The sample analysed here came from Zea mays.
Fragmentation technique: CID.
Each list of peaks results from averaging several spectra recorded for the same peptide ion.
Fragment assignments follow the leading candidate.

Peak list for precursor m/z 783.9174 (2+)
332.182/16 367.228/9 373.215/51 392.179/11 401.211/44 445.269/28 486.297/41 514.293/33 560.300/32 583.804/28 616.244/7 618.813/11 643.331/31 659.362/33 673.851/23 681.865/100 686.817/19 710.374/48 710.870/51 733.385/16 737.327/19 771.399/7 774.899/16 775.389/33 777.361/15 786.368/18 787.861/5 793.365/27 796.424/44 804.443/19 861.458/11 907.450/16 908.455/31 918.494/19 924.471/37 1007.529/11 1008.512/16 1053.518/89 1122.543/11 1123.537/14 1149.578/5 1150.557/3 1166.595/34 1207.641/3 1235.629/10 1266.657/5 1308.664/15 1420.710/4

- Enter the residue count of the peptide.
  Residues: 14.

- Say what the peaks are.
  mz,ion
332.18,y3 +ANK
445.27,y4 +L
560.30,y5 +D
659.36,y6 +V
796.42,y7 +H
924.47,y8 +Q
1053.52,y9 +E
1166.60,y10 +I
583.80,y10²⁺
681.87,y12²⁺ +PV
710.37,y13²⁺ +G
401.21,b4
514.29,b5 +I
643.33,b6 +E
771.40,b7 +Q
908.46,b8 +H
1007.53,b9 +V
1122.54,b10 +D
1235.63,b11 +L
1420.71,b13 +AN
710.87,b13²⁺
907.45,y8-NH3
1149.58,y10-NH3
373.22,a4
486.30,a5
1207.64,a11
774.90,precursor-H2O²⁺
775.39,precursor-NH3²⁺
367.23,int(GPVI)
1123.54,b10 isotope

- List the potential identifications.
  FGPVIEQHVDLANK (near certain)